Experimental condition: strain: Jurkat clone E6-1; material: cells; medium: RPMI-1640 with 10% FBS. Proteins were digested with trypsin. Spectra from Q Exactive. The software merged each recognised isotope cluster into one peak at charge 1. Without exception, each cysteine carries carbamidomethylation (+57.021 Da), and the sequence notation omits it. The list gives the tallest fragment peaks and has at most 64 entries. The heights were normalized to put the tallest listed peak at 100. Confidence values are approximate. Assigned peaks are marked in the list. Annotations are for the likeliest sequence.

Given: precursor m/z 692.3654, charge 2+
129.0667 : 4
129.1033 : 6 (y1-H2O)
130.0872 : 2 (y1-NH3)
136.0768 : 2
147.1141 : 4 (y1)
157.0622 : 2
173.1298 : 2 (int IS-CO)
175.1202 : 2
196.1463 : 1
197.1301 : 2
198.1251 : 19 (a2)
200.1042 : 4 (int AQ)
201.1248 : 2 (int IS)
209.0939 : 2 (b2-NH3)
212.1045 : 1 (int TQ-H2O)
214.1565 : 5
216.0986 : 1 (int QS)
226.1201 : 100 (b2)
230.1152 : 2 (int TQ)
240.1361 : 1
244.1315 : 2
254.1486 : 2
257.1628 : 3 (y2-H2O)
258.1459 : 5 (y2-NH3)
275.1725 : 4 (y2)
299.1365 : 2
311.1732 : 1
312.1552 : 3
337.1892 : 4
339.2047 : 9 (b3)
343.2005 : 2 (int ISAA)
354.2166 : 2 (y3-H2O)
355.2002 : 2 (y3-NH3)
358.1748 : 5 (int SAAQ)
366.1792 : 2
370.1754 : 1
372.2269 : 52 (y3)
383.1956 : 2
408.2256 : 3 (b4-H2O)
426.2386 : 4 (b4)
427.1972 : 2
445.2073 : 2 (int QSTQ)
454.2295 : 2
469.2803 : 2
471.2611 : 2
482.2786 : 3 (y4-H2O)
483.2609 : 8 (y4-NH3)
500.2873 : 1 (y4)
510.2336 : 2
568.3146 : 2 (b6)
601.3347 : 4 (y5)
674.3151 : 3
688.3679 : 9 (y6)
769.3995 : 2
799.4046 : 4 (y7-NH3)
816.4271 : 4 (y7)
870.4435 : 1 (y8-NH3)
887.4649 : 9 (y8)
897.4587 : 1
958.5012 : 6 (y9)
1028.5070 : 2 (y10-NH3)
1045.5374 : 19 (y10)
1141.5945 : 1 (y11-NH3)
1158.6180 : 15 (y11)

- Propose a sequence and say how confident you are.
  1) PQISAAQSTQPQK | 99%

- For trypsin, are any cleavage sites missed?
  The peptide contains none.

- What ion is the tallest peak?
  The ion b2 gives the peak at m/z 226.1201; it corresponds to the first 2 residues (PQ), charge 1+.

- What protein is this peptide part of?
  Ubiquitin-associated protein 2 (UBAP2, Q5T6F2), residues 17 to 29.